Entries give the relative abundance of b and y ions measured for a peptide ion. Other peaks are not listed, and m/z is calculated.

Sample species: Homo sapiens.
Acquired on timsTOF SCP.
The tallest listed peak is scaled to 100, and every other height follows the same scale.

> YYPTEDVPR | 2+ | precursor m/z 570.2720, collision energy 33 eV
272.172	25	y2
327.134	19	b2
371.240	39	y3
424.187	11	b3
486.267	22	y4
525.234	16	b4
615.310	23	y5
716.357	81	y6
813.410	100	y7
976.473	2	y8

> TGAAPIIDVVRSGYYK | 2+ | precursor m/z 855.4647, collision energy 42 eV
301.151	86	b4
310.176	80	y2
398.203	69	b5
473.239	74	y3
511.287	83	b6
530.261	100	y4
617.293	76	y5
624.372	84	b7
739.398	11	b8
773.394	54	y6
872.462	42	y7
971.531	48	y8
1086.558	61	y9
1199.642	53	y10
1237.690	24	b13
1409.779	58	y12

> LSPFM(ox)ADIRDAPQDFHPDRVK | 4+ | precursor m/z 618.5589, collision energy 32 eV
307.685	89	y5^2+
376.214	81	y6^2+
402.282	63	y3
449.748	78	y7^2+
614.362	94	y5
619.817	66	y10^2+
655.336	91	y11^2+
751.421	49	y6
778.344	25	b7
847.442	8	y14^2+
898.489	100	y7
940.474	78	y16^2+
1013.516	36	y8
1458.705	6	b13

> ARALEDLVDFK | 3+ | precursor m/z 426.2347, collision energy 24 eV
294.181	35	y2
299.183	63	b3
328.672	78	b6^2+
409.208	79	y3
412.267	65	b4
508.277	34	y4
541.309	61	b5
621.361	47	y5
656.336	100	b6
736.388	61	y6
769.420	29	b7

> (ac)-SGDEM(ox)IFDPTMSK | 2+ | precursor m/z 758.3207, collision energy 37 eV
365.185	100	y3
431.141	78	b4
466.233	17	y4
563.286	55	y5
578.176	36	b5
678.313	72	y6
691.260	21	b6
825.381	46	y7
938.465	71	y8
1085.501	38	y9

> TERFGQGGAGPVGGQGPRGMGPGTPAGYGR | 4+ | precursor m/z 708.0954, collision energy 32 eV
310.661	81	y6^2+
387.199	83	b3
395.204	66	y3
417.199	73	b8^2+
452.717	66	b9^2+
481.228	100	b10^2+
523.262	58	y5
529.754	96	b11^2+
579.289	72	b12^2+
620.315	47	y6
636.310	93	b14^2+
687.341	62	y14^2+
700.339	92	b15^2+
715.852	98	y15^2+
719.347	6	b6
776.369	72	b7
779.881	27	y16^2+
833.390	36	b8
836.902	40	y18^2+
883.938	72	b19^2+
886.436	24	y19^2+
904.427	57	b9
932.458	40	y10
934.963	82	y20^2+
961.449	64	b10
963.474	61	y21^2+
1055.006	42	b23^2+
1120.520	37	y12

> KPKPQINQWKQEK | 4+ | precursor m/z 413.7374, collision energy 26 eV
404.214	43	y3
532.309	57	y4
601.320	100	y9^2+
649.846	71	y10^2+
692.445	98	b6
718.388	77	y5
960.490	64	y7

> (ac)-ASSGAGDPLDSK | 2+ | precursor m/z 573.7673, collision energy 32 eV
345.140	58	b4
349.172	52	y3
416.178	53	b5
462.256	39	y4
559.309	54	y5
685.279	76	b8
731.357	100	y7
802.394	93	y8
859.416	63	y9
946.448	75	y10

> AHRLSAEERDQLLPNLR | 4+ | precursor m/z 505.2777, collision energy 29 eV
402.246	38	y3
478.288	30	b4
499.299	100	y4
525.776	48	b9^2+
562.830	43	y9^2+
583.289	66	b10^2+
612.383	40	y5
627.352	59	y10^2+
647.318	61	b11^2+
691.873	56	y11^2+
703.860	59	b12^2+
725.467	43	y6
727.392	49	y12^2+
765.400	44	b7
770.908	59	y13^2+
827.450	41	y14^2+
865.950	53	b15^2+